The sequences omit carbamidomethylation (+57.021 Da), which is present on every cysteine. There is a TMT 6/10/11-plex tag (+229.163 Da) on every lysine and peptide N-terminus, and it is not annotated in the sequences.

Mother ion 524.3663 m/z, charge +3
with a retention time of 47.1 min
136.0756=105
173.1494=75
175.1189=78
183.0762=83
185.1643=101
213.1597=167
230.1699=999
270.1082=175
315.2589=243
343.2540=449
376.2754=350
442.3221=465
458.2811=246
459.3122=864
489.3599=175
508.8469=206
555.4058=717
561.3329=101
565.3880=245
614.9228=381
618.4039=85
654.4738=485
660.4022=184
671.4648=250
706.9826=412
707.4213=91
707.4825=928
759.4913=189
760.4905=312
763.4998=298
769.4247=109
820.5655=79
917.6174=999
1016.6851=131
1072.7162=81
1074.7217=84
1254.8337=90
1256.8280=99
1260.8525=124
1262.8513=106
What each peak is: 185.1643 int(VL-CO) | 213.1597 int(VL) | 230.1699 tag ion | 315.2589 a1 | 343.2540 b1 | 376.2754 y1 | 442.3221 b2 | 459.3122 y4++ | 508.8469 y5++ | 555.4058 b3 | 565.3880 y6++ | 614.9228 y7++ | 654.4738 b4 | 820.5655 y3 | 917.6174 y4 | 1016.6851 y5
ID: IVLVPSKK
Confidence: confident
Calculated monoisotopic mass: 1570.0790 Da; Precursor error: -1.2 ppm; Backbone bonds with an ion: 6 of 7; Protein's organism: Mus musculus; Precursor neutral mass: 1570.077 Da

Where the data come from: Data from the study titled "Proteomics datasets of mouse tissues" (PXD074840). Sample: Mus musculus. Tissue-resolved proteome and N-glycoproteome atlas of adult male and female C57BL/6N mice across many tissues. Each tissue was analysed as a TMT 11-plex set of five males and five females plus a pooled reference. Sample conditions: strain: C57BL/6N; sex: male and female mixed in TMT set. Enzyme used for proteolysis: trypsin. Acquisition: HCD on Orbitrap Exploris 240.